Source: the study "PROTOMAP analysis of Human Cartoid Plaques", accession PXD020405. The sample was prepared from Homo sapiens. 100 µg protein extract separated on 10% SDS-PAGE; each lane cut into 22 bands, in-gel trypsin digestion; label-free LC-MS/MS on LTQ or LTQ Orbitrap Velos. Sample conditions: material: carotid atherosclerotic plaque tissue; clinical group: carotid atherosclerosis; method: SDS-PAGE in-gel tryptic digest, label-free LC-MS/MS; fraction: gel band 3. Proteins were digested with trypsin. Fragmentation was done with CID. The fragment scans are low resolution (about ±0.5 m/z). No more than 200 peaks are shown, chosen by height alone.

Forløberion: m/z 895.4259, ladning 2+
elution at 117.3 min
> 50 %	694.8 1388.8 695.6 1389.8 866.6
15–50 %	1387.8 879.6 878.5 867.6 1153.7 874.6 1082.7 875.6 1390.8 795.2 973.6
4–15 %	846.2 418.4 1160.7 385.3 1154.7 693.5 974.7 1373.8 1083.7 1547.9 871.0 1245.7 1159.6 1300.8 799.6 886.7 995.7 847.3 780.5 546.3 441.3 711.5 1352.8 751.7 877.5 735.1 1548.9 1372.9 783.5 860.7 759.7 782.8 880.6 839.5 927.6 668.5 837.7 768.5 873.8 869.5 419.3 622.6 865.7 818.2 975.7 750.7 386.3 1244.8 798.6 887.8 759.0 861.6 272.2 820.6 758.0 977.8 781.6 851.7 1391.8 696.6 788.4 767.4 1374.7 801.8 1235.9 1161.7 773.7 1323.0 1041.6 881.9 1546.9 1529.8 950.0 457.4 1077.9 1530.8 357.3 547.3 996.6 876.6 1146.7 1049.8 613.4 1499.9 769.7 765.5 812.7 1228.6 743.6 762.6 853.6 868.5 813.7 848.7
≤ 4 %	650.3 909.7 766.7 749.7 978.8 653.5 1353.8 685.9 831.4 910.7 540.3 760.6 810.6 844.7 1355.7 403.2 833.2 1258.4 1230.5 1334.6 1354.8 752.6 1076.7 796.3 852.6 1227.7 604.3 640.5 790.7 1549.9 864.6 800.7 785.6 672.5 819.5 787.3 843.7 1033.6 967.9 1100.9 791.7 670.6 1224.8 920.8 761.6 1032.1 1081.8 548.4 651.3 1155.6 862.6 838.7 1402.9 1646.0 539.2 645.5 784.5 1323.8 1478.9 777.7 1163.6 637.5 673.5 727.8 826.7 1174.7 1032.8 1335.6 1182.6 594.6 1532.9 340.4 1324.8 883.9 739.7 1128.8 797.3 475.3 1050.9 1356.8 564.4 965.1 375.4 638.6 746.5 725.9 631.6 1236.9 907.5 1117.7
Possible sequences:
1) AMSIPMWVDNVQC(pam)PK | fairly high, 90%
Chemical formula: C78H124N20O22S3 | Monoisotopic mass: 1788.8361 Da | Precursor error: +0.6 ppm | Precursor neutral mass: 1788.837 Da | Order taken from the database: A1-I4, P5-M6, P14-K15
Annotation:
272.2	b3-18
385.3	b4-18
403.2	b4
418.4	y3
546.3	y4
547.3	y4 M+1
613.4	b6-18
645.5	y5
694.8	y11(2+)
759.7	y6
760.6	y6 M+1
799.6	b7-18
800.7	b7-18 M+1
874.6	y7
886.7	precursor-18(2+)
973.6	y8
1159.6	y9
1227.7	b11-17
1244.8	b11
1355.7	b12-17
1356.8	b12-17 M+1
1372.9	b12
1387.8	y11
1529.8	b13-17
1530.8	b13-17 M+1
1546.9	b13